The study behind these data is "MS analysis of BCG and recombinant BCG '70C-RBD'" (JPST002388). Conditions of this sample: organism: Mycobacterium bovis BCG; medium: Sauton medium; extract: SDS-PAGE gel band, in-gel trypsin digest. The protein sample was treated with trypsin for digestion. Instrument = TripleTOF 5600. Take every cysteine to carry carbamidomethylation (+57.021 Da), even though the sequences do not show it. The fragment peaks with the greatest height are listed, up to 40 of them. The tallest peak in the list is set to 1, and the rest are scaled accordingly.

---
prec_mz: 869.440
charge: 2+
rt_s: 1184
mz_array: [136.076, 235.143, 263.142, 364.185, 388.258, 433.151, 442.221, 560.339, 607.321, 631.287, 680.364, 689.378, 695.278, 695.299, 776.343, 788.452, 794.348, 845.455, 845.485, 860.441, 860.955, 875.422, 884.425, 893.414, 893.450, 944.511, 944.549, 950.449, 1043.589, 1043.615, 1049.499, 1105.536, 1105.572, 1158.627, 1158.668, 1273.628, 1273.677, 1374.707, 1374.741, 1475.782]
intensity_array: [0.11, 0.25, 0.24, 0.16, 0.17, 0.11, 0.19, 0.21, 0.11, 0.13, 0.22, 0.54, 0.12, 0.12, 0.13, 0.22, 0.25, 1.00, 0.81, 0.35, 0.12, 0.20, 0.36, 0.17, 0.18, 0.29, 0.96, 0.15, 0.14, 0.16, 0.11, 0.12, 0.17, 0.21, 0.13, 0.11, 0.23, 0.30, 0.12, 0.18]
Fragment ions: y4 at 388.258, y6 +TA at 560.339, y7 +E at 689.378, y8 +V at 788.452, y9 +G at 845.485, y10 +V at 944.549, y11 +V at 1043.615, y12 +D at 1158.627, y13 +D at 1273.677, y14 +T at 1374.707, y15 +T at 1475.782, b2 +VY at 263.142, b3 +T at 364.185, b6 +TDD at 695.278, b7 +V at 794.348, b8 +V at 893.414, b9 +G at 950.449, b10 +V at 1049.499, b7-H2O at 776.343, b8-H2O at 875.422, a2 at 235.143, parent-H2O++ at 860.441, parent-NH3++ at 860.955, int. TTDD at 433.151, imm(Y) at 136.076
Sequences that fit: {"VYTTDDVVGVETAGALK": "90%"}
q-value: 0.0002 | Residues the ladder does not order: V1-Y2, T12-A13, G14-K17